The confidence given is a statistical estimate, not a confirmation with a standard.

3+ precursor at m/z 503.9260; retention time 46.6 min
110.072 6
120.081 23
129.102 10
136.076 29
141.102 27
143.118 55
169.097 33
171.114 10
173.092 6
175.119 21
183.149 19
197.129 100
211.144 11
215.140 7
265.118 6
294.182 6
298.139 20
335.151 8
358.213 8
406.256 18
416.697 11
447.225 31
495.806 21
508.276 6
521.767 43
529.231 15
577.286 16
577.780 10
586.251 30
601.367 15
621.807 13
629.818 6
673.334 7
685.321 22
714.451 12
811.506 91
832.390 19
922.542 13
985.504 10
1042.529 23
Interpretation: GIPAEPLFVGH(cam)C(cam)R, probability 90%
PTMs: carbamidomethylation on H11 and carbamidomethylation on C12
Cleavages seen: 9 of 12
Protein match: Beta-hexosaminidase (hexb, A0A8M2BJ34)
Protein's organism: Danio rerio
Precursor neutral mass: 1508.756 Da
Residues whose order the peaks leave open: G1-I2, A4-E5, P6-L7
Ions assigned: a(2) = 143.118, y(8) 2+ = 521.767, y(11) 3+ = 447.225, y(4) = 586.251, imm F = 120.081, y(8) = 1042.529, y(5) = 685.321, y(1) = 175.119, int(PAE) = 298.139, y(6) = 832.390, y(9)-H2O 2+ = 577.286, y(3) = 529.231, y(10) 2+ = 621.807, y(6) 2+ = 416.697, b(2) = 171.114, y(9)-NH3 2+ = 577.780, y(2) = 335.151, int(PLF) = 358.213, y(3) 2+ = 265.118, int(PAEPL) = 508.276, imm H = 110.072

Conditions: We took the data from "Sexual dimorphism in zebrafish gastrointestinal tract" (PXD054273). Organism: Danio rerio. The sample: material: gastrointestinal tract. The peptides result from digestion with trypsin. Data were collected with HCD fragmentation on Q Exactive HF.